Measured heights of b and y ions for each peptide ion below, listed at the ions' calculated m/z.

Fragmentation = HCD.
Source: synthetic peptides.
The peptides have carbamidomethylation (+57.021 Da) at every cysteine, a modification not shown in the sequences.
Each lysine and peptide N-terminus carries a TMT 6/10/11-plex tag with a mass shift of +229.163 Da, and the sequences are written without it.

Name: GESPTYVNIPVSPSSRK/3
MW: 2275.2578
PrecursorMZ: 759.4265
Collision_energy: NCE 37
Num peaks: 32
287.192 7 b1
310.208 1 y3^2
376.276 16 y1
402.250 7 y5^2
416.234 25 b2
445.766 9 y6^2
495.301 1 y7^2
503.266 31 b3
532.377 1 y2
543.827 90 y8^2
600.369 12 y9^2
619.409 2 y3
657.391 7 y10^2
701.367 57 b5
706.441 2 y4
706.925 5 y11^2
788.456 4 y12^2
803.494 16 y5
864.430 59 b6
887.507 7 y14^2
890.526 17 y6
931.023 4 y15^2
951.002 2 b16^2
963.498 22 b7
989.594 9 y7
995.544 1 y16^2
1077.541 42 b8
1086.647 100 y8
1190.625 10 b9
1199.731 5 y9
1313.774 9 y10
1412.842 2 y11

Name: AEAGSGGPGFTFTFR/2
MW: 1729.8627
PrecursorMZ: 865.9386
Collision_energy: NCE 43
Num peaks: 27
175.119 90 y1
301.207 81 b1
322.187 26 y2
423.235 13 y3
430.250 100 b2
501.287 29 b3
558.308 27 b4
570.303 14 y4
645.341 20 b5
651.317 3 y13^2
671.351 9 y5
702.362 27 b6
759.383 69 b7
818.420 3 y6
856.436 4 b8
875.441 3 y7
913.458 33 b9
972.494 8 y8
1029.515 6 y9
1060.526 9 b10
1086.537 7 y10
1161.574 5 b11
1173.569 5 y11
1230.590 8 y12
1301.627 15 y13
1430.670 6 y14
1556.758 4 b14

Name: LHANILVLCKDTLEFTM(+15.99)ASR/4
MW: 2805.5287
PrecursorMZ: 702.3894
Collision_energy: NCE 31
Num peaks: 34
175.119 3 y1
240.660 4 b2^2
262.151 1 y2
276.179 6 b3^2
333.200 87 b4^2
343.254 4 b1
389.742 100 b5^2
446.284 48 b6^2
480.223 2 y4
480.313 9 b2
495.819 23 b7^2
551.350 5 b3
552.361 5 b8^2
579.348 2 b11^3
581.271 5 y5
606.309 1 y13^3
613.031 3 b12^3
632.376 1 b9^2
665.393 14 b4
728.340 7 y6
772.403 11 y11^2
778.477 11 b5
852.418 30 y12^2
857.382 13 y7
891.561 9 b6
908.960 50 y13^2
919.042 3 b12^2
958.495 55 y14^2
970.466 6 y8
975.584 3 b13^2
990.630 6 b7
1015.037 30 y15^2
1040.105 4 b14^2
1186.541 4 y10

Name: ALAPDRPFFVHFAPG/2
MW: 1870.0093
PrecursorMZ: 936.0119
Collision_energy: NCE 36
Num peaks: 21
173.092 21 y2
244.129 3 y3
301.207 24 b1
414.291 22 b2
485.328 22 b3
528.257 1 y5
549.319 2 b8^2
622.853 13 b9^2
672.387 23 b10^2
697.408 12 b5
740.917 100 b11^2
814.451 32 b12^2
849.970 22 b13^2
853.509 2 b6
1174.616 6 y10
1244.699 3 b9
1343.767 10 b10
1386.695 4 y12
1457.732 2 y13
1480.826 2 b11
1570.817 2 y14

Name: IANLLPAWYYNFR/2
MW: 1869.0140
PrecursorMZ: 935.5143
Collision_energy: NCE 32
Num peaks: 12
175.119 26 y1
322.187 7 y2
343.254 62 b1
414.291 41 b2
436.230 6 y3
528.334 100 b3
599.294 8 y4
641.418 89 b4
754.502 76 b5
762.357 9 y5
851.555 3 b6
922.592 24 b7

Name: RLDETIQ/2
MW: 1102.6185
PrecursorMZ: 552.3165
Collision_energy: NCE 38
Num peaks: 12
147.076 100 y1
260.160 15 y2
361.208 2 y3
372.216 53 b4^2
386.271 5 b1
422.740 80 b5^2
479.282 37 b6^2
499.355 3 b2
614.382 25 b3
743.425 16 b4
844.473 37 b5
957.557 17 b6

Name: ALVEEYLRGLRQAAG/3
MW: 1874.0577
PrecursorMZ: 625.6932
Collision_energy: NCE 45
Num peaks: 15
147.076 15 y2
301.207 63 b1
414.291 100 b2
502.273 6 y5
513.360 81 b3
552.817 15 y10^2
602.350 8 b8^2
617.339 15 y11^2
630.861 5 b9^2
642.402 69 b4
672.379 41 y7
687.403 12 b10^2
765.454 13 b11^2
771.445 64 b5
934.508 10 b6

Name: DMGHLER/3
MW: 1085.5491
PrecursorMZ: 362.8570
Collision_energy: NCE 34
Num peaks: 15
175.119 63 y1
277.656 38 y4^2
304.162 36 y2
306.167 11 y5^2
335.663 14 b4^2
345.197 47 b1
371.687 6 y6^2
417.246 100 y3
456.726 3 b6^2
476.238 33 b2
533.259 99 b3
554.305 8 y4
611.326 14 y5
670.318 9 b4
742.366 4 y6

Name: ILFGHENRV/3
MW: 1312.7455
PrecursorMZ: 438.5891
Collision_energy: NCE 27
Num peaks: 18
274.187 2 y2
327.670 84 y5^2
343.254 27 b1
356.180 29 y6^2
388.230 41 y3
399.247 37 b5^2
429.714 10 y7^2
456.338 71 b2
463.768 18 b6^2
486.257 6 y8^2
517.273 100 y4
520.790 2 b7^2
603.407 26 b3
654.332 16 y5
660.428 88 b4
711.353 23 y6
858.422 4 y7
971.506 2 y8

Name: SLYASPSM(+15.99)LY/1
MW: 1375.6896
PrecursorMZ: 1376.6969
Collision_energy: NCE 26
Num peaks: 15
317.202 4 b1
430.286 9 b2
442.201 1 y3
593.350 26 b3
626.285 15 y5
664.387 48 b4
713.317 8 y6
751.419 100 b5
784.355 2 y7
848.472 1 b6
935.504 12 b7
947.418 4 y8
1060.502 2 y9
1082.539 19 b8
1195.623 35 b9

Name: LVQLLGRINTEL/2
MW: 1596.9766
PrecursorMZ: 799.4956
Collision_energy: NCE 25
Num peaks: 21
261.145 2 y2
343.254 34 b1
362.192 4 y3
442.323 29 b2
476.235 3 y4
505.340 11 b7^2
561.882 9 b8^2
570.381 14 b3
618.903 12 b9^2
669.427 21 b10^2
683.465 13 b4
733.948 100 b11^2
745.420 5 y6
796.549 19 b5
802.442 21 y7
915.526 12 y8
1009.672 2 b7
1028.610 8 y9
1122.756 3 b8
1156.668 16 y10
1255.737 16 y11

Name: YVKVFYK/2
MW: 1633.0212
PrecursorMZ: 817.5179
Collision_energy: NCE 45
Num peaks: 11
376.276 64 y1
393.234 100 b1
474.818 5 b4^2
492.302 58 b2
539.339 37 y2
686.407 30 y3
785.476 20 y4
849.560 74 b3
948.628 22 b4
1095.697 11 b5
1142.734 7 y5